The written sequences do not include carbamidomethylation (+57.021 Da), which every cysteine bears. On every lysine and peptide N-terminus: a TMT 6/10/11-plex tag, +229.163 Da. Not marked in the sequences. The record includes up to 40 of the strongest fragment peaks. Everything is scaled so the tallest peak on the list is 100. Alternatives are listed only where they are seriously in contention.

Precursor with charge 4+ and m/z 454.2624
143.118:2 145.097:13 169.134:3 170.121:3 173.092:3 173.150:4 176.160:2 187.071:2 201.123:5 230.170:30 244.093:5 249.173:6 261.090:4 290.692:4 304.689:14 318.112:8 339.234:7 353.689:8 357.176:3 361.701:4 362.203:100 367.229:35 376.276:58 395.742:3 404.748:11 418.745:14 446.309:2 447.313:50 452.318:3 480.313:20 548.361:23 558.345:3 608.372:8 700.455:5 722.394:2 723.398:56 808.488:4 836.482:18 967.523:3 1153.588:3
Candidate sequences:
1. HLQDLMEGLTAK [99%]
PTMs: only the fixed ones | Theoretical neutral mass: 1813.0173 Da | Matched intensity: 90% | Bonds covered: 10 of 11 | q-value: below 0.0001 | Protein match: DNA topoisomerase 1 (TOP1, P11387) | Protein positions: 576-587 | Organism: Homo sapiens | Residues the ladder does not order: E7-G8
Assignments: internal TA-CO 145.097, internal TA 173.092, internal EG 187.071, intact tag 230.170, internal QD 244.093, internal ME 261.090, b3++ 304.689, internal MEG 318.112, a1+ 339.234, b4-NH3++ 353.689, internal LQD 357.176, b4++ 362.203, b1+ 367.229, y1+ 376.276, b5++ 418.745, y2+ 447.313, a2+ 452.318, b2+ 480.313, y3+ 548.361, b3+ 608.372, y5-H2O+ 700.455, b4+ 723.398, a5+ 808.488, b5+ 836.482, b6+ 967.523, b8+ 1153.588

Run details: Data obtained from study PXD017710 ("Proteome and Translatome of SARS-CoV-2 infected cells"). Sample species: Homo sapiens. The proteins underwent trypsin digestion. Which instrument and fragmentation? Q Exactive HF and HCD.